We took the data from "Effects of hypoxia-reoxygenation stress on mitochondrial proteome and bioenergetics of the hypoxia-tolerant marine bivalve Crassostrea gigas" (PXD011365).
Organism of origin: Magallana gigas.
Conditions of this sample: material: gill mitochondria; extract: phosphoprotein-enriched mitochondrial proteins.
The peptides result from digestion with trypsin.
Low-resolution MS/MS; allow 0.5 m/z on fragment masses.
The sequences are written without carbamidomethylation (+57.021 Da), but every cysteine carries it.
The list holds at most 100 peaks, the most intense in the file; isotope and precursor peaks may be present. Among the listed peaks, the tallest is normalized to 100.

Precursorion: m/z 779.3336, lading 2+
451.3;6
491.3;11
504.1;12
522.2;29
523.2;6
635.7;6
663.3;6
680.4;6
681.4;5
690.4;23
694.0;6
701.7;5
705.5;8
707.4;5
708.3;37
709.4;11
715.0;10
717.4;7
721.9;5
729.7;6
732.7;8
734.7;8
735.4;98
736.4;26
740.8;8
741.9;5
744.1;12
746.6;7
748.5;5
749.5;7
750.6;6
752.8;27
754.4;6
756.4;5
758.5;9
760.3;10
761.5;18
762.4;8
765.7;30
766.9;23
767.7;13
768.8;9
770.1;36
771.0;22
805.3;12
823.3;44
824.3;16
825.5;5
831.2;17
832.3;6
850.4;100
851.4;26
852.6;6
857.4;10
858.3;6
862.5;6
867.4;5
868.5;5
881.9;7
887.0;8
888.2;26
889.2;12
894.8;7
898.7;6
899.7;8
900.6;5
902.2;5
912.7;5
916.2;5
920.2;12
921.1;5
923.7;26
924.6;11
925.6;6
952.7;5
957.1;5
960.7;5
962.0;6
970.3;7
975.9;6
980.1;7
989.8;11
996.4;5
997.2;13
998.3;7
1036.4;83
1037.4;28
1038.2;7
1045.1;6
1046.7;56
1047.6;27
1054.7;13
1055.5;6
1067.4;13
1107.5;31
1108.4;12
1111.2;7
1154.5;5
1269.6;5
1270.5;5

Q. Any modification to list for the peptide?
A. None.

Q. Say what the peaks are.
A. 850.4 (y7), 735.4 (y6), 1036.4 (y8), 823.3 (b7), 708.3 (b6), 770.1 (parent-H2O^2), 1107.5 (y9), 522.2 (b5), 1037.4 (y8+i), 851.4 (y7+i), 736.4 (y6+i), 824.3 (b7+i), 1067.4 (b9), 805.3 (b7-H2O), 504.1 (b5-H2O), 1108.4 (y9+i), 920.2 (b8), 744.1 (y12^2), 709.4 (b6+i), 491.3 (y4), 451.3 (b4), 523.2 (b5+i), 1154.5 (b10), 921.1 (b8+i), 1269.6 (b11), 1270.5 (y10)

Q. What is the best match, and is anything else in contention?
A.
1. ATDYAWDPFSDNR | 0.99

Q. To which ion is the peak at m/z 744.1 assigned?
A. The peak at m/z 744.1 is y12^2: the last 12 residues (TDYAWDPFSDNR), charge 2+.

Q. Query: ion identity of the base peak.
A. You are looking at y7 at m/z 850.4, which corresponds to the last 7 residues (DPFSDNR), charge 1+.